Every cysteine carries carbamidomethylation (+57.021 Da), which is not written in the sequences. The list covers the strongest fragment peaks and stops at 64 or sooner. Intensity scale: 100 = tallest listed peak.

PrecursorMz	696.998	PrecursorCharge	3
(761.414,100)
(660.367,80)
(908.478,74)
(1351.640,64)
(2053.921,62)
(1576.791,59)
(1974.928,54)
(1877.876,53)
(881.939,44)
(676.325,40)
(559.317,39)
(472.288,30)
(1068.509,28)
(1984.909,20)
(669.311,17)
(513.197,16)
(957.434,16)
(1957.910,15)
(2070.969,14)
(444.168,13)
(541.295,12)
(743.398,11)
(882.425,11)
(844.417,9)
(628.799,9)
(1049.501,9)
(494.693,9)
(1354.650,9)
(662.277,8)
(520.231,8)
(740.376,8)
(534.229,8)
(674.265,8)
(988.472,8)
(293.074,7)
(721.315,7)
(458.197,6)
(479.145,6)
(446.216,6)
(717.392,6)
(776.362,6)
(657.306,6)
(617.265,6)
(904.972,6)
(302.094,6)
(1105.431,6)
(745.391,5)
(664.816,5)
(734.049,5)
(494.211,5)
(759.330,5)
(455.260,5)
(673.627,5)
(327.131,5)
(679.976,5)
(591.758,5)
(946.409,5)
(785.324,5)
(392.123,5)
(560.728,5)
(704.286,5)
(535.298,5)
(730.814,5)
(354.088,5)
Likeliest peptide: NPDGEPKPWCFTTSPSIR 99%
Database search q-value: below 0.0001
Interpreted peaks: 472.288 (y(4)); 559.317 (y(5) +S); 660.367 (y(6) +T); 761.414 (y(7) +T); 908.478 (y(8) +F); 1068.509 (y(9) +C); 1351.640 (y(11) +PW); 676.325 (y(11)(2+)); 740.376 (y(12)(2+) +K); 1576.791 (y(13) +P); 881.939 (y(15)(2+) +GE); 1877.876 (y(16) +D); 1974.928 (y(17) +P); 327.131 (b(3) +NPD); 513.197 (b(5) +GE); 455.260 (y(4)-NH3); 743.398 (y(7)-H2O); 844.417 (y(14)-H2O(2+)); 1957.910 (y(17)-NH3); 721.315 (b(7)-NH3); 444.168 (int PWC); 669.311 (int PKPWC)

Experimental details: The protease used was trypsin. The experiment used timsTOF Pro as its mass spectrometer.